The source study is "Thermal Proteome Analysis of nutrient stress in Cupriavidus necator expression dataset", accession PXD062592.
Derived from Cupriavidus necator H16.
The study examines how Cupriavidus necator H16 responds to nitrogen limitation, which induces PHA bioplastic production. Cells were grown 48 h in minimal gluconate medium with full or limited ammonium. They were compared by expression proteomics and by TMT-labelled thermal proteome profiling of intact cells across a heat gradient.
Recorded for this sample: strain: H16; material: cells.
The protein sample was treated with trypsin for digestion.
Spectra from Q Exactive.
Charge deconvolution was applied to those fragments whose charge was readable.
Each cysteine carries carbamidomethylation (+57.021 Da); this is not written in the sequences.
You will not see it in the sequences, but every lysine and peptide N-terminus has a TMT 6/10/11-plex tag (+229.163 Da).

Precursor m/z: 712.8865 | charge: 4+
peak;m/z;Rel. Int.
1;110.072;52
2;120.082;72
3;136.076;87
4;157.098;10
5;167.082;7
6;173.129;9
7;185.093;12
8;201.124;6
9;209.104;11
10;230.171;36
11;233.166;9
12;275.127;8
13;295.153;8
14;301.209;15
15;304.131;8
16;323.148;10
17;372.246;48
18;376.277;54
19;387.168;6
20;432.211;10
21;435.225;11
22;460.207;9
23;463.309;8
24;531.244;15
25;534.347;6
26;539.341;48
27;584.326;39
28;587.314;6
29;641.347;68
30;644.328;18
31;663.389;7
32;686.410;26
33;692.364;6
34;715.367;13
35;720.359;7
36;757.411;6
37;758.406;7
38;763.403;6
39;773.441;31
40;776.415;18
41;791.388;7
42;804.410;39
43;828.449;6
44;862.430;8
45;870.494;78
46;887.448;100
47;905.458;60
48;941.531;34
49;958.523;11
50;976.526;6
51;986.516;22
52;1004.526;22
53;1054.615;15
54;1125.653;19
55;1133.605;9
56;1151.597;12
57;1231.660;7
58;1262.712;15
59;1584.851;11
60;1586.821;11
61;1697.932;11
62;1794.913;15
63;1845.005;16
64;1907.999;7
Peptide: AAPDGYTVFIGGAHHAIAPSFYK (0.99)
Chemical formula: C129[13C]8H200N30[15N]2O34
Calculated mass: 2847.5114 Da
Precursor error: +1.9 ppm
Backbone bonds with an ion: 18 of 22
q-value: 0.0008
Organism: Cupriavidus necator
Residues the ladder does not order: P3-D4, G11-H14
Marked peaks: 376.277 = y1+; 539.341 = y2+; 686.410 = y3+; 773.441 = y4+; 870.494 = y5+; 941.531 = y6+; 1054.615 = y7+; 1125.653 = y8+; 1262.712 = y9+; 1584.851 = y13+; 1697.932 = y14+; 1845.005 = y15+; 301.209 = b1+; 372.246 = b2+; 584.326 = b4+; 641.347 = b5+; 804.410 = b6+; 905.458 = b7+; 1004.526 = b8+; 1151.597 = b9+; 1586.821 = b14+; 1794.913 = b16+; 1907.999 = b17+; 887.448 = b7-H2O+; 986.516 = b8-H2O+; 776.415 = a6+; 976.526 = a8+; 157.098 = internal PS-CO; 167.082 = internal PS-H2O; 173.129 = internal TV-CO; 185.093 = internal PS; 201.124 = internal TV; 209.104 = internal AH; 275.127 = internal HH; 323.148 = internal GGAH; 110.072 = imm H; 120.082 = imm F; 136.076 = imm Y; 230.171 = cleaved tag